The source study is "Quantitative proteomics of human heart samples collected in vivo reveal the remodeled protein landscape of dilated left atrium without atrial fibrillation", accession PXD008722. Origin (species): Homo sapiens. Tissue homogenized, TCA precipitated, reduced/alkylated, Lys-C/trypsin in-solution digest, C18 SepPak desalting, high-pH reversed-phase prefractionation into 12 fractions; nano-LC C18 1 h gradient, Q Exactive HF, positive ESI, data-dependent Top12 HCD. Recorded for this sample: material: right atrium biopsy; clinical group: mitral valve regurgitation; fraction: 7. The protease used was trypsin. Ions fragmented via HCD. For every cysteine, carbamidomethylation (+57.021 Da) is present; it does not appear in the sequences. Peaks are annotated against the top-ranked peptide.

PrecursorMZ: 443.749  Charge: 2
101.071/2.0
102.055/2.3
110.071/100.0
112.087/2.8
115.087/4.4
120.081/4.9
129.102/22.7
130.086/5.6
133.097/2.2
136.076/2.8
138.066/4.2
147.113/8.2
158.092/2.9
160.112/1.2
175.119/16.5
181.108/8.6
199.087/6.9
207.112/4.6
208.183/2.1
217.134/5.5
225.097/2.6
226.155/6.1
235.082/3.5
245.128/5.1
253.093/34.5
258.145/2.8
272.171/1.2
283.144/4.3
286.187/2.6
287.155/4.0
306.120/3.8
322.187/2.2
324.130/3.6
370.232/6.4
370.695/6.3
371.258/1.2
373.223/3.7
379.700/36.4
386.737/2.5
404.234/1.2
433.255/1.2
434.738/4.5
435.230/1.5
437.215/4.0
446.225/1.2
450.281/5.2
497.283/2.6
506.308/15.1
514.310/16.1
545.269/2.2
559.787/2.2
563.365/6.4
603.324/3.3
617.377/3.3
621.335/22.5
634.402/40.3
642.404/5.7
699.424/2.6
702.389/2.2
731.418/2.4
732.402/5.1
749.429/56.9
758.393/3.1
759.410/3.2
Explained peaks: y(1) +K 147.113; y(3) +FR 450.281; y(4) +I 563.365; y(5) +A 634.402; y(6) +D 749.429; b(2) +HD 253.093; b(3) +A 324.130; b(4) +I 437.215; b(6)++ +FR 370.695; y(1)-H2O 129.102; y(1)-NH3 130.086; y(2)-NH3 286.187; y(3)-NH3 433.255; y(5)-NH3 617.377; y(6)-H2O 731.418; y(6)-NH3 732.402; b(2)-H2O 235.082; b(3)-H2O 306.120; a(2) 225.097; p-H2O++ 434.738; p-NH3++ 435.230; immonium H 110.071; immonium R-NH3 112.087; immonium F 120.081
First choice: HDAIFRK
Match probability: 0.99
Could also be: n/a
Modifications: none
Elemental formula: C40H63N13O10
Intensity explained: 60%
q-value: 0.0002
Source protein: Eukaryotic translation initiation factor 4 gamma 2 (EIF4G2, P78344)
Residues: 74-80
Species: Homo sapiens
Stretches of unproven order: F5-R6